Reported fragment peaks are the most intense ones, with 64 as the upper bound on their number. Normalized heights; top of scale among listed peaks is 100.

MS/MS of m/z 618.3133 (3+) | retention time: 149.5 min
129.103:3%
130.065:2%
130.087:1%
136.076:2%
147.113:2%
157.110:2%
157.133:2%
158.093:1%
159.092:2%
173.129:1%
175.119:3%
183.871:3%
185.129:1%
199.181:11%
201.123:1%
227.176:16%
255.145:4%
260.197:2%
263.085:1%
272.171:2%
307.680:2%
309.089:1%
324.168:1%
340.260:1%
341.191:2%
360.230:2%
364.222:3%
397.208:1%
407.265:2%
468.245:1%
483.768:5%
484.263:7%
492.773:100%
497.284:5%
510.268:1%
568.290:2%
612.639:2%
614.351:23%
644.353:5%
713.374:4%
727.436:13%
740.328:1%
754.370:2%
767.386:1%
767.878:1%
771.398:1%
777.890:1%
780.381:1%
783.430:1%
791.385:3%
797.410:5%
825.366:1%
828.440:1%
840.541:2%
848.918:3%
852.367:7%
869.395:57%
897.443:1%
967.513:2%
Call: RYFTWDPSRFPQPR
Confidence: secure
Also possible: nothing close
PTMs: none
Formula: C87H121N25O21
Calculated mass: 1851.9169 Da
Mass error: +0.6 ppm
Explained intensity: 66%
Precursor neutral mass: 1851.918 Da
Labelled peaks: Y immonium = 136.076, y1-H2O = 157.110, y1-NH3 = 158.093, W immonium = 159.092, y1 = 175.119, y2-NH3 = 255.145, y2 = 272.171, int. PSR = 341.191, y8-H2O++ = 483.768, y8-NH3++ = 484.263, y8++ = 492.773, y4 = 497.284, b4 = 568.290, precursor-NH3+++ = 612.639, y5 = 644.353, int. PSRFPQ = 713.374, b5 = 754.370, y12++ = 767.386, y6-NH3 = 783.430, b12++ = 791.385, y13++ = 848.918, b6-NH3 = 852.367, b6 = 869.395, y8-NH3 = 967.513

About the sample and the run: Biological source: Homo sapiens. The sample: material: high-grade serous ovarian tumour tissue; clinical group: high-grade serous ovarian cancer. Proteins were cut into peptides with trypsin. Fragmentation: HCD.